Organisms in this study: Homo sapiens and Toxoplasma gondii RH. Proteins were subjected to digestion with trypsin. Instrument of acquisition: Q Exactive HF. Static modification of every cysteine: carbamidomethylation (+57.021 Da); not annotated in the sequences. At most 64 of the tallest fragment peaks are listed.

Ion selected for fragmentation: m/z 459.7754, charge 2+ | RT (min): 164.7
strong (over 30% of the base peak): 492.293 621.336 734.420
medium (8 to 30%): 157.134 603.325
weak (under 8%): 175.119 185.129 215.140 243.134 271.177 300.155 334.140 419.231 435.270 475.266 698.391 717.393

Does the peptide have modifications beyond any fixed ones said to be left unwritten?
No, none to report.

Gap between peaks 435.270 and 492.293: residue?
Observed difference: 57.023. Matching residue: glycine (G). Residue mass: 57.021.

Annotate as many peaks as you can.
157.134 a2, 175.119 y1, 185.129 b2, 215.140 LE-CO internal, 243.134 LE internal, 271.177 y2-NH3, 300.155 LEG internal, 334.140 EGF internal, 435.270 y3, 475.266 y4-NH3, 492.293 y4, 603.325 y5-H2O, 621.336 y5, 717.393 y6-NH3, 734.420 y6

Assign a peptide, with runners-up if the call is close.
ALLEGFLR [0.99]

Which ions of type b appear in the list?
b2.

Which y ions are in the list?
y1, y3, y4, y5 and y6.

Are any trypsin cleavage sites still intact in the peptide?
Zero.